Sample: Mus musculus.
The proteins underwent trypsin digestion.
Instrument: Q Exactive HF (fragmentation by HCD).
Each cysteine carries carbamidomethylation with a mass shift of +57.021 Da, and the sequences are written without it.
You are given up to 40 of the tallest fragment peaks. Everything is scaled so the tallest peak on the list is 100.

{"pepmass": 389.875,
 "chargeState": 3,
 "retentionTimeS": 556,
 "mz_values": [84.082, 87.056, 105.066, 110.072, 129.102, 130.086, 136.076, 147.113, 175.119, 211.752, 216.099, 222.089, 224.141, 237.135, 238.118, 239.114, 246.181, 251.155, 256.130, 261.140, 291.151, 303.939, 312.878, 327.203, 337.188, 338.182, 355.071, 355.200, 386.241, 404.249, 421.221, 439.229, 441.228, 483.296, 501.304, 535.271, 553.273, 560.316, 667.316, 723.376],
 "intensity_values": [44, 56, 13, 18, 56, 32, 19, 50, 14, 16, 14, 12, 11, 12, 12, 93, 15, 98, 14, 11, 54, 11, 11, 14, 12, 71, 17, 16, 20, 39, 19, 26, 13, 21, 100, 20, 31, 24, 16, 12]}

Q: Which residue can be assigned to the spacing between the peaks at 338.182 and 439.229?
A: Measured gap 101.047 versus residue mass 101.048: a match to threonine (T).

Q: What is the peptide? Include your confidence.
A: THVTNNPGTVK
Reliability: firm

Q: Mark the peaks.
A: 147.11 = y1 +K, 246.18 = y2 +V, 404.25 = y4 +GT, 501.30 = y5 +P, 251.16 = y5²⁺, 239.11 = b2 +TH, 338.18 = b3 +V, 439.23 = b4 +T, 553.27 = b5 +N, 667.32 = b6 +N, 129.10 = y1-H2O, 130.09 = y1-NH3, 386.24 = y4-H2O, 483.30 = y5-H2O, 421.22 = b4-H2O, 216.10 = TN internal, 237.14 = HV internal, 238.12 = PGT-H2O internal, 256.13 = PGT internal, 355.20 = PGTV internal, 84.08 = immonium K-NH3, 87.06 = immonium N, 110.07 = immonium H

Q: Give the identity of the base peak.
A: Peak m/z 501.304 -> y5: the last 5 residues (PGTVK), charge 1+.

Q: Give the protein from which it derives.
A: PDZ and LIM domain 5 (Pdlim5, Q9CRA2), residues 99 to 109.

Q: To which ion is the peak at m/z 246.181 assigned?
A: The peak at m/z 246.181 is the ion y2, which here means the last 2 residues (VK), charge 1+.